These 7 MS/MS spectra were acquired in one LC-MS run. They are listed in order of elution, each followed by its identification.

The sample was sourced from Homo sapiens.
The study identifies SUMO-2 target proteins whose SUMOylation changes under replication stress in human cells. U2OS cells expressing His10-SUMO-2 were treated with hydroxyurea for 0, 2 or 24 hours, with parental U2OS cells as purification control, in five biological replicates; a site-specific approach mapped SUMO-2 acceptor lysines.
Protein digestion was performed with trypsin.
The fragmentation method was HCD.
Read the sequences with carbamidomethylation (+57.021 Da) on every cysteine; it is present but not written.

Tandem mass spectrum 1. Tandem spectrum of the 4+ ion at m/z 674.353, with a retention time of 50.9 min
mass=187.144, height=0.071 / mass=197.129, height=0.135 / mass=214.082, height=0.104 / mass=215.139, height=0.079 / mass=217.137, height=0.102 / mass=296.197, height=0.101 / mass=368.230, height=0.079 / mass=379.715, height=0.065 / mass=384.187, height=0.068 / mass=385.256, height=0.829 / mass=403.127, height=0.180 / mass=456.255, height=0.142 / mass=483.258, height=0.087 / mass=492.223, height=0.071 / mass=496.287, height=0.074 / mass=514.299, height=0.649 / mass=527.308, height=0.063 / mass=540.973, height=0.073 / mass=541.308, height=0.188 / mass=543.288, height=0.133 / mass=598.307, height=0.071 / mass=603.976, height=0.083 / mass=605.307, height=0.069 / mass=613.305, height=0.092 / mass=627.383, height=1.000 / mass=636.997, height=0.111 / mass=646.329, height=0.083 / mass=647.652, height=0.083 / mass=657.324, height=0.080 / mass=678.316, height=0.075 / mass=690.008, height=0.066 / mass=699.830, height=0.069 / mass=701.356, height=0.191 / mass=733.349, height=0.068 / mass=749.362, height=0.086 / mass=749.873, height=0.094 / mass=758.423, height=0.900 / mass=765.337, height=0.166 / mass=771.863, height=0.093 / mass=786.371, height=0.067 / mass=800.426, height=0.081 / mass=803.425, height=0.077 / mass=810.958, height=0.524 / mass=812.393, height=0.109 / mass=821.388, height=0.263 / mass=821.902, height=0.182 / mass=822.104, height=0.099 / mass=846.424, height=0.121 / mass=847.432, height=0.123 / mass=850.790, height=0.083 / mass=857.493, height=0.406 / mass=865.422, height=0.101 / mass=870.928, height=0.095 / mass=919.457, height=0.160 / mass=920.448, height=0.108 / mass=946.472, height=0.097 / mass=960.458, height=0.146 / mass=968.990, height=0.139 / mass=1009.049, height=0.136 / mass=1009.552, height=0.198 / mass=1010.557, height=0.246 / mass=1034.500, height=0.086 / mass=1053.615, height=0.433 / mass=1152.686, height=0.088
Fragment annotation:
VP internal 197.129
b3-18 214.082
VPV internal 296.197
y3-17 368.230
y6^2 379.715
y3 385.256
y4-18 496.287
y4 514.299
y9^2 527.308
b20^3 613.305
y5 627.383
b21^3 646.329
b22^3 690.008
y6 758.423
b17^2 771.863
b18-18^2 812.393
b18^2 821.388
y25^3 850.790
y7 857.493
b20^2 919.457
b21^2 968.990
y19^2 1009.049
y19^2 iso1 1009.552
y9 1053.615
y10 1152.686
Putative IDs:
1. GSSGSSSKPAGADSTHKVPVVMLEPIR [0.90]

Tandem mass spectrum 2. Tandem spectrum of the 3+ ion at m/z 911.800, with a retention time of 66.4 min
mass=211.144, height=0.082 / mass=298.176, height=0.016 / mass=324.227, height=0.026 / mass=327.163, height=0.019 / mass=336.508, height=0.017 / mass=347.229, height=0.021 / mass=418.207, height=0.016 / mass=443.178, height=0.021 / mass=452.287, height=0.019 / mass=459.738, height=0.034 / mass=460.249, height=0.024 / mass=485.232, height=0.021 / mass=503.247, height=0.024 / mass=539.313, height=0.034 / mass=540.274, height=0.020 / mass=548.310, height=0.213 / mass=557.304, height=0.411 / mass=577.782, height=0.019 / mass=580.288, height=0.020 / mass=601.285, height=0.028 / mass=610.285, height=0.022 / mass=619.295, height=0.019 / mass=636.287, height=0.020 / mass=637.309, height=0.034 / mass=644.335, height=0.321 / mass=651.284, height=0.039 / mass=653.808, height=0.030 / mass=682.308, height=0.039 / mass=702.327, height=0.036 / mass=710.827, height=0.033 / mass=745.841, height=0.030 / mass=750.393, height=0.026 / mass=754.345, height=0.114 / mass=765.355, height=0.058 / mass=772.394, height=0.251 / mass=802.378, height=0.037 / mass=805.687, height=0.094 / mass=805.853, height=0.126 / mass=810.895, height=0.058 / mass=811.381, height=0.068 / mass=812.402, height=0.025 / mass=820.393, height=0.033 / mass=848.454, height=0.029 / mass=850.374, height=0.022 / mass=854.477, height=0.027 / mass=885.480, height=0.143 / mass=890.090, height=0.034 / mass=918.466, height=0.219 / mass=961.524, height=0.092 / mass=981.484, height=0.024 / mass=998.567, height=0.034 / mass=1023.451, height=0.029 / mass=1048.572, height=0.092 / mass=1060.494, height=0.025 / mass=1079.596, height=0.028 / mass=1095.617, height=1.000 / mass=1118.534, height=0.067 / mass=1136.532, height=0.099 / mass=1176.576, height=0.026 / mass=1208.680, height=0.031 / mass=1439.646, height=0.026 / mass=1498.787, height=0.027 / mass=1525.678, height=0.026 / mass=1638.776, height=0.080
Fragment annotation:
LP internal 211.144
SLP internal 298.176
LPL internal 324.227
PLLQ internal 452.287
y4 460.249
y10-18^2 539.313
y5-17 540.274
y10^2 548.310
y5 557.304
b12-18^2 610.285
b12^2 619.295
y6 644.335
b6 651.284
b13-18^2 653.808
b14-18^2 682.308
b15-18^2 710.827
b16-18^2 754.345
y7 772.394
b17-17^2 811.381
y8 885.480
y9 998.567
b10 1023.451
y10 1095.617
b11-18 1118.534
b11 1136.532
b16 1525.678
b17 1638.776
Putative IDs:
1. NSQPHSPTSSLTSGGSLPLLQSPPSTR [0.90]

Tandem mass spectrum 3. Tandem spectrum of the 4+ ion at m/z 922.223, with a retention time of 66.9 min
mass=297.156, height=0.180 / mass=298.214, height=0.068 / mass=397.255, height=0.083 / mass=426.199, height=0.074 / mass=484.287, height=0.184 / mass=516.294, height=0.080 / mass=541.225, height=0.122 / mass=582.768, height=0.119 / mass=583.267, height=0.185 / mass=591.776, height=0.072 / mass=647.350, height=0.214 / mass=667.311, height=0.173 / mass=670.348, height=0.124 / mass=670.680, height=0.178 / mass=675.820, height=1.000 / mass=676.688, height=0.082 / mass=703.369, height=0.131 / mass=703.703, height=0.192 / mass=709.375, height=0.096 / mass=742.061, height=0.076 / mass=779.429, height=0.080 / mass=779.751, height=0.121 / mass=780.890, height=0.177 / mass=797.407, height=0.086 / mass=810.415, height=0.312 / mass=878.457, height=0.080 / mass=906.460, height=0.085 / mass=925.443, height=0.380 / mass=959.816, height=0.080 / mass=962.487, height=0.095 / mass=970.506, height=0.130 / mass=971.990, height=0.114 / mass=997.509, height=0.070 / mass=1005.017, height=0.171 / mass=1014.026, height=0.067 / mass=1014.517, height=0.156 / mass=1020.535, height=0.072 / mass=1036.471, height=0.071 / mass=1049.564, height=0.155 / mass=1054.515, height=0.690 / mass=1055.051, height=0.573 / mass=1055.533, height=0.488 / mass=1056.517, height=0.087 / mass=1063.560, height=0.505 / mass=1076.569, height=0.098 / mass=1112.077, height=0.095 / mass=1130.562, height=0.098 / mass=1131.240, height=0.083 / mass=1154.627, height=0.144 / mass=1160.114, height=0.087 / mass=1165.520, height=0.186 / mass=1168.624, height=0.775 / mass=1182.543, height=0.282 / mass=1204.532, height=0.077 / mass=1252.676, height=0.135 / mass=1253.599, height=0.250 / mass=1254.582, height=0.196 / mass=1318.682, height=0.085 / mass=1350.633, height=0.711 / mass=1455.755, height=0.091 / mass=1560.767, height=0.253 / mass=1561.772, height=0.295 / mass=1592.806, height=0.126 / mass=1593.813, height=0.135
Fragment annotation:
PAQ internal 297.156
b3 298.214
y3 397.255
PAQE internal 426.199
y4 484.287
PAQED internal 541.225
y9-18^2 582.768
y9-17^2 583.267
y9^2 591.776
y5 647.350
y11-17^2 667.311
y11^2 675.820
b18^3 709.375
b20^3 779.429
y13^2 780.890
y6 810.415
y7 925.443
b16^2 970.506
b8 997.509
b17-18^2 1005.017
b17^2 1014.026
y8-18 1036.471
b18-17^2 1055.051
b18^2 1063.560
b19^2 1112.077
b20-17^2 1160.114
y9-17 1165.520
b20^2 1168.624
y9 1182.543
b22^2 1252.676
y10 1253.599
b11 1318.682
y11 1350.633
b12 1455.755
y13 1560.767
y13 iso1 1561.772
b13 1592.806
b13 iso1 1593.813
Putative IDs:
1. LALEQQQWLHAHHPLHSVPLPAQEDYYSHLK [0.99]

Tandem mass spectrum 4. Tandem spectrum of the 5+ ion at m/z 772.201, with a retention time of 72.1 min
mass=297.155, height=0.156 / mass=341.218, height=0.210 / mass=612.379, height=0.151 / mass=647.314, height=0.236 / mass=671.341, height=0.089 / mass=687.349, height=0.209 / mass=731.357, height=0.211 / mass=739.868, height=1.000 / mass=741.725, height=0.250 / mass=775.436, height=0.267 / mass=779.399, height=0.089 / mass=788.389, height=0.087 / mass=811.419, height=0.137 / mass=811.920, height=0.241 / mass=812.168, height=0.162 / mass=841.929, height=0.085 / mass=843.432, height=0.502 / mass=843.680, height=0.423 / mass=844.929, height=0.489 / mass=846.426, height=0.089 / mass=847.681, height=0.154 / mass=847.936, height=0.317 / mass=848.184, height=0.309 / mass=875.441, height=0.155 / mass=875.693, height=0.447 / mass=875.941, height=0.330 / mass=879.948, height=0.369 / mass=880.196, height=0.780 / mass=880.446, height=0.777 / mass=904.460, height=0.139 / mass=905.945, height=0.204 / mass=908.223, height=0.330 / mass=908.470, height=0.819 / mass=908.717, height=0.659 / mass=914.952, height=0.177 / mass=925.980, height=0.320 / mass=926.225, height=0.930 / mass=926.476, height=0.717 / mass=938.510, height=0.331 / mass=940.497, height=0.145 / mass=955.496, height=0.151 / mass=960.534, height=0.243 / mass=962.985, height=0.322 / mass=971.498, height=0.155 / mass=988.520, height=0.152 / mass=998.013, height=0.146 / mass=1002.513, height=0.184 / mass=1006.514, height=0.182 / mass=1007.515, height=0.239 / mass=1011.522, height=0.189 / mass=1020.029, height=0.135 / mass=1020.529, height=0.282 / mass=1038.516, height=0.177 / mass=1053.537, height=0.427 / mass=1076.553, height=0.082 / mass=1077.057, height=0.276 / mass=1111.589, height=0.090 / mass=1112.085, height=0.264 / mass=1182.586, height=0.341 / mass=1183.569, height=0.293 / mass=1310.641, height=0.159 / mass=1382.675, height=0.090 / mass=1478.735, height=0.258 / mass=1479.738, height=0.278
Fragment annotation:
PAQ internal 297.155
b3 341.218
y5 612.379
y10-17^2 647.314
y17^3 671.341
y12-17^2 731.357
y12^2 739.868
y6 775.436
y14^2 844.929
b15-17^2 914.952
y7 938.510
y17-17^2 998.013
y17^2 1006.514
y8 1053.537
b18-17^2 1076.553
y19^2 1111.589
y9 1182.586
y10 1310.641
y12 1478.735
y12 iso1 1479.738
Putative IDs:
1. (+43.01)-LALEQQQWLHAHHPLHSVPLPAQEDYYSHLKK [0.90]

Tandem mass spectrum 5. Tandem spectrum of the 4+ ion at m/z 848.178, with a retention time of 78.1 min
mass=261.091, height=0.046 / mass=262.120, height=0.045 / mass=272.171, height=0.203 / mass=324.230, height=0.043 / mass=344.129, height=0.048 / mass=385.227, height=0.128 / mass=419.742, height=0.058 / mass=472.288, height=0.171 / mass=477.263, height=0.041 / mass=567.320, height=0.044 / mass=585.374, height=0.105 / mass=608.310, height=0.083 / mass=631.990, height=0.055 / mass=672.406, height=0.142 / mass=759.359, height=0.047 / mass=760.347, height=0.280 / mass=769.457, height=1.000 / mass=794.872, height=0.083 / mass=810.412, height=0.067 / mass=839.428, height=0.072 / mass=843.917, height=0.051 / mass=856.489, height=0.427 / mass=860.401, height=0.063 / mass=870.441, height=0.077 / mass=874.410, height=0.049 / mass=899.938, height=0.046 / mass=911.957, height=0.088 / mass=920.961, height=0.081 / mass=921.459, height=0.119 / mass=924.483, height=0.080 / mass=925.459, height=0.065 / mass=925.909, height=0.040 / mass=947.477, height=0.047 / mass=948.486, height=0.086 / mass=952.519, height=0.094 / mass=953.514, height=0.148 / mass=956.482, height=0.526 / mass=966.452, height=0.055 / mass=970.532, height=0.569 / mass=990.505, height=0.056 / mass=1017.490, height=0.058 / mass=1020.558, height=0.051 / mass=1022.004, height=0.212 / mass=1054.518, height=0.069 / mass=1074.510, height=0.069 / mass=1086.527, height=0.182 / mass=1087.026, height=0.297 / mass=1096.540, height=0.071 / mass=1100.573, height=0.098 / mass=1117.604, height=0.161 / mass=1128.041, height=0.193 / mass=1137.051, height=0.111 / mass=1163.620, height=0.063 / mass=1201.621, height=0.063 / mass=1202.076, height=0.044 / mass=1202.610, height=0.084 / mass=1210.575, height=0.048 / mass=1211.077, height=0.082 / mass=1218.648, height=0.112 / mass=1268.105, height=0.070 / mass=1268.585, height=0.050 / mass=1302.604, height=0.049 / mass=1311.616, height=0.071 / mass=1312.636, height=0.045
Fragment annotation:
ME internal 261.091
FN internal 262.120
y2 272.171
b3 324.230
y7^2 385.227
y8-18^2 419.742
y4 472.288
y9-17^2 477.263
y5 585.374
y6 672.406
y7 769.457
p-17^4 843.917
y8 856.489
b15^2 870.441
b23^3 874.410
b16-18^2 911.957
b16^2 920.961
b16^2 iso1 921.459
b17-18^2 947.477
y9-18 952.519
y9-17 953.514
b17^2 956.482
y9 970.532
b18^2 1022.004
b19^2 1086.527
b19^2 iso1 1087.026
y10-17 1100.573
y10 1117.604
b20-18^2 1128.041
b20^2 1137.051
y11-17 1201.621
b21-17^2 1202.076
b21^2 1210.575
b21^2 iso1 1211.077
y11 1218.648
b23-17^2 1302.604
y23^2 1311.616
Putative IDs:
1. IPLPPHLCRPM(+15.99)PAQDTAMETFNSPSLSLPR [0.98]

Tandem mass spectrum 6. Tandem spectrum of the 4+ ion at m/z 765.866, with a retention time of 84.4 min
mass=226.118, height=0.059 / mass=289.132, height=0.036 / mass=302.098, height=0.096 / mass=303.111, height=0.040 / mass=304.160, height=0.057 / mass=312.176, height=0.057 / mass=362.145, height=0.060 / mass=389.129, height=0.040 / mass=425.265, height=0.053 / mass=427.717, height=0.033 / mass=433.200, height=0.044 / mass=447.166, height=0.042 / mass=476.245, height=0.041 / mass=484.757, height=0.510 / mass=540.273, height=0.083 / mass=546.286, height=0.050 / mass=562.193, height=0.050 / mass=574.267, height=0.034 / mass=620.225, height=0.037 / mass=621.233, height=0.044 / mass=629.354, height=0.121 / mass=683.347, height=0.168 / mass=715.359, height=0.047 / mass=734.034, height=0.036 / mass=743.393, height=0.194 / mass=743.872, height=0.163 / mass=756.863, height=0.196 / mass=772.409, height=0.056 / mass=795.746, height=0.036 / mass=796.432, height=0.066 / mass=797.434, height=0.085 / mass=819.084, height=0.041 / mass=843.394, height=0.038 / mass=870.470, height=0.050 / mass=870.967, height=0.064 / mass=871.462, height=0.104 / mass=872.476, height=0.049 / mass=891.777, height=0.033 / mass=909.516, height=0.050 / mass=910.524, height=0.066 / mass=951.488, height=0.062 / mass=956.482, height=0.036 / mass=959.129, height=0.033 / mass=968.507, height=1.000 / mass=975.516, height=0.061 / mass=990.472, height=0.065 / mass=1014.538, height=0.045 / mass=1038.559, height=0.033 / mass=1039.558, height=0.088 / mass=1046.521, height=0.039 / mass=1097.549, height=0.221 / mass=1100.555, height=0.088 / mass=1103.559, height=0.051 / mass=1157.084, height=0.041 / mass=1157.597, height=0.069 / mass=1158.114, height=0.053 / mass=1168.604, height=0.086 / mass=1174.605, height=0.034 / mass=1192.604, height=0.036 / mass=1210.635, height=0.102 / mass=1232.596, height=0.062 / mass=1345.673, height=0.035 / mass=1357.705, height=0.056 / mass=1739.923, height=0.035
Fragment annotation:
PQ internal 226.118
CK internal 289.132
b3 302.098
CAA internal 303.111
y2 312.176
b4 389.129
y3 425.265
y7-17^2 427.717
y8-17^2 476.245
y8^2 484.757
y9-18^2 540.273
y5 629.354
y19^3 734.034
y6 743.393
y22^3 819.084
y15^2 870.470
y15^2 iso1 870.967
y7 871.462
y8-17 951.488
y8 968.507
y17^2 1014.538
y9 1097.549
y19^2 1100.555
y20^2 1157.084
y21^2 1192.604
y10 1210.635
y11 1357.705
y15 1739.923
Putative IDs:
1. GEDSGCAALGDCKPLTAFLEPQNGFLHR [0.99]

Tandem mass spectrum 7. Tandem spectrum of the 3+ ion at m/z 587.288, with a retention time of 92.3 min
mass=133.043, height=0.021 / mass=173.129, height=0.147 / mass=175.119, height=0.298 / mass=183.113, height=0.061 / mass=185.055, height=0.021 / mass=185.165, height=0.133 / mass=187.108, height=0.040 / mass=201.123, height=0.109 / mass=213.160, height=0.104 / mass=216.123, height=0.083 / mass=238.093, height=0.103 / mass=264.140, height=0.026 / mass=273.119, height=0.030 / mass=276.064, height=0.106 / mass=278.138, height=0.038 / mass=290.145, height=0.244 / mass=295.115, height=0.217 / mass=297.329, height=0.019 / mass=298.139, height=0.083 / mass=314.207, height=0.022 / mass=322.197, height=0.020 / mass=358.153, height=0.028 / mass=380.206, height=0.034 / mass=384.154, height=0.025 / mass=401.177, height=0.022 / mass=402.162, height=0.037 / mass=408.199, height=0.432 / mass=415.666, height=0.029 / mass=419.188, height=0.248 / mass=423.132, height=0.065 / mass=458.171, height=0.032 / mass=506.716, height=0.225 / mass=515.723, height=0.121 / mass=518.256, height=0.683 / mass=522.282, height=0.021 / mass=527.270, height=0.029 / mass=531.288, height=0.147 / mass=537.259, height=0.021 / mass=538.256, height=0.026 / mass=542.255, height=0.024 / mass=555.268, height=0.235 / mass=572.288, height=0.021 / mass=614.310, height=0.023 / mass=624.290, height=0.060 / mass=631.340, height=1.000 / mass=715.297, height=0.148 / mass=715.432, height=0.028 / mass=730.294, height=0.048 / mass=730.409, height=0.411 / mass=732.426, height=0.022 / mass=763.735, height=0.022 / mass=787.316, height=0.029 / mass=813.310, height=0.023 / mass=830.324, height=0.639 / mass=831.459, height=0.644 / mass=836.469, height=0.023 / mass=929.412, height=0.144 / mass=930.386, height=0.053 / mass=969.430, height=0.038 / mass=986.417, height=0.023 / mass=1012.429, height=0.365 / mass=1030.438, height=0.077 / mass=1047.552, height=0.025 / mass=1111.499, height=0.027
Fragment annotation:
immonium C(cam) 133.043
VT-28 internal 173.129
y1 175.119
VT-18 internal 183.113
VI-28 internal 185.165
VT internal 201.123
VI internal 213.160
b2 238.093
y2-17 273.119
CD internal 276.064
b5^2 278.138
y2 290.145
b3 295.115
TVI internal 314.207
b6^2 358.153
a4 380.206
y3-18 401.177
y3-17 402.162
b4 408.199
b7^2 415.666
y3 419.188
FCD internal 423.132
b9-18^2 506.716
b9^2 515.723
y4 518.256
a5 527.270
b5-18 537.259
b5 555.268
y5-17 614.310
y5 631.340
b6 715.297
y6 730.409
b7 830.324
y7 831.459
b9-18 1012.429
b9 1030.438
b10-18 1111.499
Putative IDs:
1. (+43.01)-GHGLFCDVTVIVEDR [0.99]